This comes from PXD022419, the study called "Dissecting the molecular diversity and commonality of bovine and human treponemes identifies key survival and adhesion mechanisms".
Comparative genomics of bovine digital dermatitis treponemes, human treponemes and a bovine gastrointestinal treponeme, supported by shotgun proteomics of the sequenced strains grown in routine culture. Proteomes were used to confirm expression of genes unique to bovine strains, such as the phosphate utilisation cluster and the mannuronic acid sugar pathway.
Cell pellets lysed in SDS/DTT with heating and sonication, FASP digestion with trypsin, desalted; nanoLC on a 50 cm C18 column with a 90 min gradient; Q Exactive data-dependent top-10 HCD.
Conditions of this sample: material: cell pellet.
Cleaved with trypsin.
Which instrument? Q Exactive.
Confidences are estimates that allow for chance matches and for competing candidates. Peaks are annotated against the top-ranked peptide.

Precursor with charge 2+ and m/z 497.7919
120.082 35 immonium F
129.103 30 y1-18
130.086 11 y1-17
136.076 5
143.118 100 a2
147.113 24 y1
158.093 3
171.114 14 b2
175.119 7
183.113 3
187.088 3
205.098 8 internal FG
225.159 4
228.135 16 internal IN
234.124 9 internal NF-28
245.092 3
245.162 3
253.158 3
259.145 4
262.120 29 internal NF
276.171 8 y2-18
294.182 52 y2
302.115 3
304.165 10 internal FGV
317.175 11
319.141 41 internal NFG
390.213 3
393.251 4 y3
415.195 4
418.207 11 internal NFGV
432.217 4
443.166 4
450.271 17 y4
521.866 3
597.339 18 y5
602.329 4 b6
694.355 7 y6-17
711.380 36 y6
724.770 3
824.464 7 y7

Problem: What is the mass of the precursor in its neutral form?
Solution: (m/z − 1.00728) × 2 = 993.569 Da.

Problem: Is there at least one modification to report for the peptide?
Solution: No, none to report.

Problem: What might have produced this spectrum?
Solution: GLINFGVFK (confidence 99%)